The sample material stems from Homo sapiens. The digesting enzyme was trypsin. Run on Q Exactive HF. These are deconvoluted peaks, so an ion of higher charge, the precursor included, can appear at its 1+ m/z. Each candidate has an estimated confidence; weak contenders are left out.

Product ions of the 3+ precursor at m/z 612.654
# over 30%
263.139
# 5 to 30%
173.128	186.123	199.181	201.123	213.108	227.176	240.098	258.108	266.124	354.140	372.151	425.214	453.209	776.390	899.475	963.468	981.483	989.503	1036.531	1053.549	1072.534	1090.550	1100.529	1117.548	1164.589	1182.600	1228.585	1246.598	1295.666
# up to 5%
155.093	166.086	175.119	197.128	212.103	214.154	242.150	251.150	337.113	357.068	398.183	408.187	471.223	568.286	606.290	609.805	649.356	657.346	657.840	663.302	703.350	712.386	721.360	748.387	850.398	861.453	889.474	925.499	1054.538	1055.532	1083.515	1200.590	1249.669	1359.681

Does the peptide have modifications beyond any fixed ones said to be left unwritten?
Yes, list oxidation on M7.

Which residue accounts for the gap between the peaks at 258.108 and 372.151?
The spacing comes out at 114.043. That corresponds to asparagine (N), residue mass 114.043.

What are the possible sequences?
1. EQNVLHM(ox)LHQILTPF	firm

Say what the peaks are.
- y2, 263.139
- b10-H2O, 1228.585
- b10, 1246.598
- b9-H2O, 1100.529
- b3-H2O, 354.140
- b2-H2O, 240.098
- b8-H2O, 963.468
- b2, 258.108
- b3, 372.151
- b8, 981.483
- int. IL-CO, 199.181
- b10-CH4SO, 1182.600
- b4-H2O, 453.209
- int. IL, 227.176
- int. HQ, 266.124
- y1, 166.086
- b11, 1359.681
- int. QI-CO, 214.154
- b6-H2O, 703.350
- int. LHM(ox), 398.183
- b4, 471.223
- int. LH, 251.150
- b6, 721.360
- b9-CH4SO, 1054.538
- int. QI, 242.150

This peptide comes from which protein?
Lymphoid-specific helicase (HELLS, Q9NRZ9), residues 433 to 447.

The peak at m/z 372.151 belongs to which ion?
The peak at m/z 372.151 is the ion b3, which here means the first 3 residues (EQN), charge 1+.

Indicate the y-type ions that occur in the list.
y1 and y2.